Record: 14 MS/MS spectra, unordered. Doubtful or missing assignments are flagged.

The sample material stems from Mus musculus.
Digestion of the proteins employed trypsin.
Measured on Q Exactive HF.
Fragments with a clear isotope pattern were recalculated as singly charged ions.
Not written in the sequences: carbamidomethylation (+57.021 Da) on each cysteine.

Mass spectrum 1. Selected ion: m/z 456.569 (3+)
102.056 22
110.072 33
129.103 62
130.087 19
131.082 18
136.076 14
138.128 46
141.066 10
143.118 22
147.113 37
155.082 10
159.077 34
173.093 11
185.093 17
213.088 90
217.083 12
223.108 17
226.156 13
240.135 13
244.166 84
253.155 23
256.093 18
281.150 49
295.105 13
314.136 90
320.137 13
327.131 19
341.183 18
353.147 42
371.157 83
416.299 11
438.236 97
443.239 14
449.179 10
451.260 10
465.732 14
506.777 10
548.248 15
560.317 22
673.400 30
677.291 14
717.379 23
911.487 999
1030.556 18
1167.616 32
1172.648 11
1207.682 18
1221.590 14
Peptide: EAHEVELQREK
Match confidence: probable
From protein: Ribosome biogenesis protein NOP53 (Nop53, Q8BK35)
Order not fixed by the main ion series: E1-A2, V5-E6, Q8-E10
Matched peaks: y1-H2O 129.103; y1 147.113; immonium H 110.072; y9 1167.616; y5 673.400; y4 560.317; a1 102.056; y1-NH3 130.087; y8 1030.556; b5-H2O 548.248; b10 1221.590; b6-H2O 677.291; b3-H2O 320.137; a2 173.093; b4-H2O 449.179; y8-H2O^2 506.777; y7^2 451.260

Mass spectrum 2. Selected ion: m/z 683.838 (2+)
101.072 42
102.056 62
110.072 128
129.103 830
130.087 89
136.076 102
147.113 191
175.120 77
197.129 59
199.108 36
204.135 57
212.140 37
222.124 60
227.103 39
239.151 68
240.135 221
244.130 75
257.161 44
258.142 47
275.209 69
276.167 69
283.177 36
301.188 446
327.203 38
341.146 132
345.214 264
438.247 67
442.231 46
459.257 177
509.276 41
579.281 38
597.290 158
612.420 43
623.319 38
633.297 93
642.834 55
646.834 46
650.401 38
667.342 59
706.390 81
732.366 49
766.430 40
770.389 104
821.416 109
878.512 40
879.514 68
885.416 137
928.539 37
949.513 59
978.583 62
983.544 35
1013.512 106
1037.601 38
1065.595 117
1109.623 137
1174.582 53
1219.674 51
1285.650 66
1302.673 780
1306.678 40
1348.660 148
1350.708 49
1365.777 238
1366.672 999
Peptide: (pyro)-QLEKDFNSM(ox)KK
Match confidence: probable
From protein: Large ribosomal subunit protein uL3 (Rpl3, P27659)
Order not fixed by the main ion series: Q1-E3, S8-M9
Matched peaks: precursor 1366.672; y1-H2O 129.103; y1 147.113; b5 597.290; y7 885.416; y7-CH4SO 821.416; y8 1013.512; y6 770.389; y1-NH3 130.087; y6-CH4SO 706.390; y2 275.209; immonium E 102.056; y8-CH4SO 949.513; a2 197.129; immonium Q 101.072; y4 509.276; y5 623.319; b5-H2O 579.281

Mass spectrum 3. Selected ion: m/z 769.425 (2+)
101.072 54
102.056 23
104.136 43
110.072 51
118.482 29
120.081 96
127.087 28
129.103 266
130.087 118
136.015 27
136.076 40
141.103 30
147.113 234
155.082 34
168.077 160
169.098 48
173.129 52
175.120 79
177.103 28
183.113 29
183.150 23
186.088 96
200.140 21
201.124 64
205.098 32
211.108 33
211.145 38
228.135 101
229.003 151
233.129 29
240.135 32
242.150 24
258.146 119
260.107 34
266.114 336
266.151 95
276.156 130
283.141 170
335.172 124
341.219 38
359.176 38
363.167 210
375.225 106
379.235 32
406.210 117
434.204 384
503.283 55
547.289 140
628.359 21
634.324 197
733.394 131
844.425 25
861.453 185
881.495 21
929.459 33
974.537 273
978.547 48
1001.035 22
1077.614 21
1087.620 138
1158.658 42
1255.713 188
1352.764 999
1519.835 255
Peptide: QGPPALLQVMQVEK
Match confidence: confident
From protein: TATA box-binding protein-associated factor RNA polymerase I subunit C (Taf1c, Q6PDZ2)
Order not fixed by the main ion series: Q1-G2
Matched peaks: y12 1352.764; b5-NH3 434.204; b3-NH3 266.114; y8 974.537; y1-H2O 129.103; y1 147.113; b4-NH3 363.167; y5 634.324; y11 1255.713; y7 861.453; b3 283.141; b2-H2O 168.077; b6-NH3 547.289; y9 1087.620; y6 733.394; y2 276.156; y2-H2O 258.146; y1-NH3 130.087; y3 375.225; int QV 228.135; b2 186.088; int PPA 266.151; y4 503.283; a1 101.072; int PA 169.098; y10 1158.658; int QVM 359.176; int LQV 341.219; int GP 155.082; int MQ 260.107; int PPAL 379.235; int PA-CO 141.103; int GP-CO 127.087; y7-NH3 844.425; int LQ 242.150; immonium E 102.056; y11^2 628.359; int QV-CO 200.140

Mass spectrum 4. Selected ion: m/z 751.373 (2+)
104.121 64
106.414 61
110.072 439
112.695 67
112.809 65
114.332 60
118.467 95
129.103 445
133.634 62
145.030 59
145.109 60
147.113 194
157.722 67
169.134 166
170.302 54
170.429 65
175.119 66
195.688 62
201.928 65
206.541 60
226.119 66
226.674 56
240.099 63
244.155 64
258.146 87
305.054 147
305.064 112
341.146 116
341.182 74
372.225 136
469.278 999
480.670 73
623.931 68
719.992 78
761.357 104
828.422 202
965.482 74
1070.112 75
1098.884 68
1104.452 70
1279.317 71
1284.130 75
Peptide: (pyro)-QQTPVHSGSQPPQK
Match confidence: confident
From protein: TATA box-binding protein-associated factor RNA polymerase I subunit C (Taf1c, Q6PDZ2)
Order not fixed by the main ion series: Q1-Q2, P4-V5, G8-Q10, P12-Q13
Matched peaks: y4 469.278; y1-H2O 129.103; immonium H 110.072; y8 828.422; y1 147.113; y3 372.225; b3 341.146; b7 761.357; y2-NH3 258.146; y9 965.482; int QP 226.119; b2 240.099

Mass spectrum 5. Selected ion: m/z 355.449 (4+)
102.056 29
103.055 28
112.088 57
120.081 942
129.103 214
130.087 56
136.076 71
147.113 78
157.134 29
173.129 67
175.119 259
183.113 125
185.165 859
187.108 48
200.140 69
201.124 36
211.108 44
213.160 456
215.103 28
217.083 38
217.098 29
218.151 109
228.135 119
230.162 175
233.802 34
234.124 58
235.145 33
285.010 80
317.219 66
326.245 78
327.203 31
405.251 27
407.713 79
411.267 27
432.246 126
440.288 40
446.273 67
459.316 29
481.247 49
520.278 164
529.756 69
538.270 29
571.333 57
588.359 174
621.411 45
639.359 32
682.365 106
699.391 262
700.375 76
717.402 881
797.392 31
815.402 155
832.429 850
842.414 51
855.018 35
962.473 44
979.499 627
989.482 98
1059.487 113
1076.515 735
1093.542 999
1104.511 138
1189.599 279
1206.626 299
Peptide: LVLNFDEEKRR
Match confidence: confident
From protein: Nucleolar protein 12 (Nol12, Q8BG17)
Order not fixed by the main ion series: L1-V2, K9-R10
Matched peaks: y8 1093.542; immonium F 120.081; y5 717.402; a2 185.165; y6 832.429; y8-NH3 1076.515; y7 979.499; b2 213.160; y9 1206.626; y9-NH3 1189.599; y5-H2O 699.391; y1 175.119; y3^2 230.162; y4 588.359; y6-NH3 815.402; int LN 228.135; y6-H2O^2 407.713; b3 326.245; y5-NH3 700.375; int LN-CO 200.140; y4-NH3 571.333; immonium R-NH3 112.088; y7-H2O^2 481.247; y7-NH3 962.473; b4 440.288; int VLN 327.203; y3 459.316; immonium E 102.056; y8-H2O^2 538.270

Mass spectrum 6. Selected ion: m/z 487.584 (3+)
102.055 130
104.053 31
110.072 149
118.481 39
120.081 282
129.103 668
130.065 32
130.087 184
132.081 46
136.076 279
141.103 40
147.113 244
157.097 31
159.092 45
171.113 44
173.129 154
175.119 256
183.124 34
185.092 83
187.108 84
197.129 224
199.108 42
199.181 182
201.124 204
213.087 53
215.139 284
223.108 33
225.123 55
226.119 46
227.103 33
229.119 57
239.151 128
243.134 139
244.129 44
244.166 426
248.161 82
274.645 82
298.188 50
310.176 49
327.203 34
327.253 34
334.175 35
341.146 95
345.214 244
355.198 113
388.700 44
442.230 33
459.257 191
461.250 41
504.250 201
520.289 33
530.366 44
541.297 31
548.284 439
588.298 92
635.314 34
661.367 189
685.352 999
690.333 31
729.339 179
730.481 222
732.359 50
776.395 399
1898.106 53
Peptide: (ac)-VRYSLDPENPTK
Match confidence: confident
From protein: Large ribosomal subunit protein uL22 (Rpl17, Q9CPR4)
Order not fixed by the main ion series: V1-R2
Matched peaks: y6 685.352; y1-H2O 129.103; b4 548.284; b6 776.395; immonium Y 136.076; y3 345.214; y1 147.113; int SL 201.124; y4 459.257; b5 661.367; y1-NH3 130.087; int SL-CO 173.129; immonium E 102.055; int PEN 341.146; y5 588.298; int DP-CO 185.092; b4^2 274.645; y2 248.161; int LD 229.119; int DP 213.087; b2 298.188; int PT-CO 171.113; b6^2 388.700; int PT 199.108; b3 461.250; y6-H2O^2 334.175; y3-H2O 327.203; a4 520.289; y4-NH3 442.230; int PE 227.103

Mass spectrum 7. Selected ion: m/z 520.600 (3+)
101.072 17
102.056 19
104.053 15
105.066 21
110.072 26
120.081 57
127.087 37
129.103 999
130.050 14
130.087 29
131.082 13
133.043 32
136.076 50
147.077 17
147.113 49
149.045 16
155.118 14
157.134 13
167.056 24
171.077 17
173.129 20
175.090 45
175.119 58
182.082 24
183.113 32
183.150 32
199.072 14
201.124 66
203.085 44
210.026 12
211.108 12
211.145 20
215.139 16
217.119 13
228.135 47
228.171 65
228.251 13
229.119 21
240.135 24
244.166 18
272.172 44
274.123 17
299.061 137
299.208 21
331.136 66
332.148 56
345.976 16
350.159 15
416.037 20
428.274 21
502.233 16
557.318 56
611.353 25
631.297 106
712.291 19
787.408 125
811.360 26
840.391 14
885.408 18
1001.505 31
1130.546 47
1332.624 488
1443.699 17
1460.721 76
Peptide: VKAMEVDTEERPR
Match confidence: confident
From protein: Nucleolar protein 16 (Nop16, Q9CPT5)
Order not fixed by the main ion series: V6-D7, T8-E9
Matched peaks: y11 1332.624; y6 787.408; y10^2 631.297; y12 1460.721; b2 228.171; y1 175.119; y4 557.318; y9 1130.546; y2 272.172; y8 1001.505; y3 428.274; b3 299.208; b2-NH3 211.145; immonium E 102.056; y7-NH3 885.408; y12-NH3 1443.699; immonium M 104.053

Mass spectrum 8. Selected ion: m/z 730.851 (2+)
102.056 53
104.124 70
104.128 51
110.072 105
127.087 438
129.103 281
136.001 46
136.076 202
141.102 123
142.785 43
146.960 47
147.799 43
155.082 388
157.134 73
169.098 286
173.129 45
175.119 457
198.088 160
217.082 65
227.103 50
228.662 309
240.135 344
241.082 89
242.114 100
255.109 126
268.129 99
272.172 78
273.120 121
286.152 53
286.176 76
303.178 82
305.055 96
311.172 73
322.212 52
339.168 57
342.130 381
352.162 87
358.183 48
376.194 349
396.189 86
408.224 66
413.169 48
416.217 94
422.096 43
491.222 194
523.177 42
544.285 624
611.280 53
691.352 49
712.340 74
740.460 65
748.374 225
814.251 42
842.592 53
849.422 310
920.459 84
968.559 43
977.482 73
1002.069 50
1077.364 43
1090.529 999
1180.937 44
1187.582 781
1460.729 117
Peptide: no confident match

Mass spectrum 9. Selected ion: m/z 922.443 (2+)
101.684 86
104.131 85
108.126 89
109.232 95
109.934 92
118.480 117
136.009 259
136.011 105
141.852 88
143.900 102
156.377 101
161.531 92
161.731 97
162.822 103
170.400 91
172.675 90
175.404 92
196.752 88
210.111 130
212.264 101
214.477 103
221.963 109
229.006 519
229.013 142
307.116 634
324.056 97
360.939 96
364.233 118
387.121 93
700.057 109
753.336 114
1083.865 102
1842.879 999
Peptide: unassigned

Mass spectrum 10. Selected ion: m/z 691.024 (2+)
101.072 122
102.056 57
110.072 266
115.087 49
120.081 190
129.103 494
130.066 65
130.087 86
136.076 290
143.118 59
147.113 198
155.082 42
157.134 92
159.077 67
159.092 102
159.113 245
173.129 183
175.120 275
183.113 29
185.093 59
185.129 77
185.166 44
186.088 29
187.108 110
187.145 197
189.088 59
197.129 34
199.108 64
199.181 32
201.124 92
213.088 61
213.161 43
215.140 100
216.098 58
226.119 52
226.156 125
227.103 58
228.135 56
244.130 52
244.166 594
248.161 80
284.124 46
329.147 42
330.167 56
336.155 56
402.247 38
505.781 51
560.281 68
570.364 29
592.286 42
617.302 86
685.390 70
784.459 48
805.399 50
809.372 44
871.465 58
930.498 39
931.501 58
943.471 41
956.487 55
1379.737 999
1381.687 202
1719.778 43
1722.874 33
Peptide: unidentified

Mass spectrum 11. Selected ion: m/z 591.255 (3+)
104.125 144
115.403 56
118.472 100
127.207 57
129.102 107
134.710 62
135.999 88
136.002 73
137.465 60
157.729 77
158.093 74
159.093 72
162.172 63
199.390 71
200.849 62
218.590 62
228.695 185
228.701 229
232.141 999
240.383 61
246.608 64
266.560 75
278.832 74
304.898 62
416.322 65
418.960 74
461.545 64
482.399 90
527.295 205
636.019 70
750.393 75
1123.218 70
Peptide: not identified

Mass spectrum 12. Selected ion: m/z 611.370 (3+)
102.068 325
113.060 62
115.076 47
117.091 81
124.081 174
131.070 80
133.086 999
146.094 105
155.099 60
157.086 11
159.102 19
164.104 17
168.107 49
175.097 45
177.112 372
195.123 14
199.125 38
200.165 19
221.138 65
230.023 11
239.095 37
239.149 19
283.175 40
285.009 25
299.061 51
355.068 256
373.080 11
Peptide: no peptide assigned

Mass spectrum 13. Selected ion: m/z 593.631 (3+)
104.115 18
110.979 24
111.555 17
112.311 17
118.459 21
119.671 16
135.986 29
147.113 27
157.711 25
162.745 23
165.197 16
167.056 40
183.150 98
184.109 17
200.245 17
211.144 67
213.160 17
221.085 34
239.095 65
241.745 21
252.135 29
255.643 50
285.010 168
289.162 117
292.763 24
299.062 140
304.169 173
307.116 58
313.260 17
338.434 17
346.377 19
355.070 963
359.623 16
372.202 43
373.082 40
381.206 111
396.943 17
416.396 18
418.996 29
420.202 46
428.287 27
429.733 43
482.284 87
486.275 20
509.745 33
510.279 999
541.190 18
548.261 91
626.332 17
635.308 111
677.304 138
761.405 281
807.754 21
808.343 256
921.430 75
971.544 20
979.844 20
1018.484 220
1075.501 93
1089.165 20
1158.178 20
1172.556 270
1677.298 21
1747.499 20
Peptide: no peptide assigned

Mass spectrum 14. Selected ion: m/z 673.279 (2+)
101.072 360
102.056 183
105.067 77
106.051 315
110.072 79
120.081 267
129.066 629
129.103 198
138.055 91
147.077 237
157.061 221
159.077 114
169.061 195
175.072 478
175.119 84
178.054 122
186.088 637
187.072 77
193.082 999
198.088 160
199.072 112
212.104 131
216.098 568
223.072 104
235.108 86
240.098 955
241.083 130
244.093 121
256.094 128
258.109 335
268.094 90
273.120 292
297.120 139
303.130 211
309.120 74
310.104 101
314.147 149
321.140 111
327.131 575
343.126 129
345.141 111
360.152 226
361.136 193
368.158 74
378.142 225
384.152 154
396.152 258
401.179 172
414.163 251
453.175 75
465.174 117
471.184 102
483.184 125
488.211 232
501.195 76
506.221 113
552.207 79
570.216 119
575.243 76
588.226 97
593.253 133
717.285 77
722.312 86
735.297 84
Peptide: EQSSSSFSQGQSS
Match confidence: confident
From protein: Keratin, type I cytoskeletal 16 (KRT16, P08779)
Order not fixed by the main ion series: E1-Q2, S4-F7, Q9-G10
Matched peaks: y2 193.082; b2-H2O 240.098; int QG 186.088; b3-H2O 327.131; int QS 216.098; y2-H2O 175.072; immonium Q 101.072; b2 258.109; y1 106.051; int SQG 273.120; immonium F 120.081; b4-H2O 414.163; y5-H2O 488.211; y4-H2O 360.152; y3-H2O 303.130; y4-NH3 361.136; a1 102.056; int SQGQ 401.179; int QS-H2O 198.088; int QGQ 314.147; y6 593.253; b2-NH3 241.083; y5 506.221; y3 321.140; b3 345.141; b6-H2O 588.226; y7-H2O 722.312; int SF 235.108; b7-H2O 735.297; y6-H2O 575.243; b5-H2O 501.195